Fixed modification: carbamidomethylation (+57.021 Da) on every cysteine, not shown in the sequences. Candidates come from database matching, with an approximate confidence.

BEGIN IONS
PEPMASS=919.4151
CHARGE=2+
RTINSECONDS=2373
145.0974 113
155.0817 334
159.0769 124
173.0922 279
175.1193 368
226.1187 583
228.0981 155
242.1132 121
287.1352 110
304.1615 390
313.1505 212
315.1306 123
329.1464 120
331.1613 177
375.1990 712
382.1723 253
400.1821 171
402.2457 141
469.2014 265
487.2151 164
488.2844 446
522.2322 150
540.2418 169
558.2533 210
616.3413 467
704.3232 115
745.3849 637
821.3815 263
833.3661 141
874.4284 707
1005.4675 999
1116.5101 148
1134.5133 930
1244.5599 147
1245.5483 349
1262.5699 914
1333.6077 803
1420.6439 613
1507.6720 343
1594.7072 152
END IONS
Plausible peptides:
* ATASSSAQEMEQ[+0.9840]QLAER, probability 90%
* ATASSSAQEMEQQ[+0.9840]LAER, probability 5%
Mods: deamidation on Q12
Molecular formula: C72H120N22O32S
Explained intensity: 88%
Backbone bonds with an ion: 15 of 16
Protein match: COP9 signalosome complex subunit 7b (COPS7B, Q9H9Q2)
Protein positions: 222-238
Order not fixed by the main ion series: A1-T2
Fragment ions (top candidate): y8 = 1005.4675, y9 = 1134.5133, y10 = 1262.5699, y11 = 1333.6077, y3 = 375.1990, y7 = 874.4284, y6 = 745.3849, y12 = 1420.6439, b3-H2O = 226.1187, y5 = 616.3413, y4 = 488.2844, y2 = 304.1615, y1 = 175.1193, y10-NH3 = 1245.5483, y13 = 1507.6720, b2-H2O = 155.0817, b2 = 173.0922, b4-H2O = 313.1505, b7-H2O = 558.2533, b4 = 331.1613, b5-H2O = 400.1821, b6-H2O = 487.2151, y14 = 1594.7072, y9-H2O = 1116.5101, y10-H2O = 1244.5599, b9 = 833.3661, internal-AS = 159.0769, internal-AQE = 329.1464, b8 = 704.3232, a2 = 145.0974, y2-NH3 = 287.1352

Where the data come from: The material is from Homo sapiens. The protease here was trypsin. Tandem mass spectra were obtained by HCD.